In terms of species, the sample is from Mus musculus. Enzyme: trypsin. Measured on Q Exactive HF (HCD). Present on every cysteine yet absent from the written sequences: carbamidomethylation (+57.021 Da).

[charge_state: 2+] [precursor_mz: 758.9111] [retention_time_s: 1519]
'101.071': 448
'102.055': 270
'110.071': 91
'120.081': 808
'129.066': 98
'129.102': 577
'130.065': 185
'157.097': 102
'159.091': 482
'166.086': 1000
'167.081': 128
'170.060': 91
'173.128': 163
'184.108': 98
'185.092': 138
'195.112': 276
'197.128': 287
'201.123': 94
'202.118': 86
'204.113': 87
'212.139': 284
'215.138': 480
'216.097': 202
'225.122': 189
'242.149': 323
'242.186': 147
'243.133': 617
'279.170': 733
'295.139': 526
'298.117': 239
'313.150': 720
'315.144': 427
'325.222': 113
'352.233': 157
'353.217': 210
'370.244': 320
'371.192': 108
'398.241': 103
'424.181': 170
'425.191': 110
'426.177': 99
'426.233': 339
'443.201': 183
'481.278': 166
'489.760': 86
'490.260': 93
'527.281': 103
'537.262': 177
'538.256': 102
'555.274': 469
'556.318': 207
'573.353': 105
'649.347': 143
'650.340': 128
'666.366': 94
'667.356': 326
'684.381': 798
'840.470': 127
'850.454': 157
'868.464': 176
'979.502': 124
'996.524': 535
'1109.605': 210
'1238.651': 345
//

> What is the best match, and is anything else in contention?
1. KLQWQPSQLELF	secure

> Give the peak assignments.
immonium Q = 101.07, immonium E = 102.06, immonium F = 120.08, PS-CO internal = 157.10, immonium W = 159.09, y(1) = 166.09, PS-H2O internal = 167.08, PS internal = 185.09, LE-CO internal = 215.14, SQ internal = 216.10, LE-H2O internal = 225.12, LQ internal = 242.15, b(2) = 242.19, LE internal = 243.13, y(2) = 279.17, QPS-H2O internal = 295.14, QPS internal = 313.15, QW internal = 315.14, b(3)-H2O = 352.23, b(3)-NH3 = 353.22, b(3) = 370.24, QLE internal = 371.19, PSQL internal = 426.23, QWQ internal = 443.20, b(8)-H2O^2 = 489.76, b(8)-H2O^2 isotope = 490.26, PSQLE internal = 555.27, b(4) = 556.32, y(5) = 649.35, b(5)-H2O = 666.37, b(5)-NH3 = 667.36, b(5) = 684.38, a(7) = 840.47, b(7)-H2O = 850.45, b(7) = 868.46, b(8)-NH3 = 979.50, b(8) = 996.52, b(9) = 1109.61, b(10) = 1238.65

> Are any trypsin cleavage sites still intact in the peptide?
1 left uncut: after K1.

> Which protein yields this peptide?
NACHT, LRR and PYD domains-containing protein 3 (Nlrp3, Q8R4B8), residues 618 to 629.

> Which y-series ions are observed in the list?
y1, y2 and y5.

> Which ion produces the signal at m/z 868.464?
The peak at m/z 868.464 is b(7): the first 7 residues (KLQWQPS), charge 1+.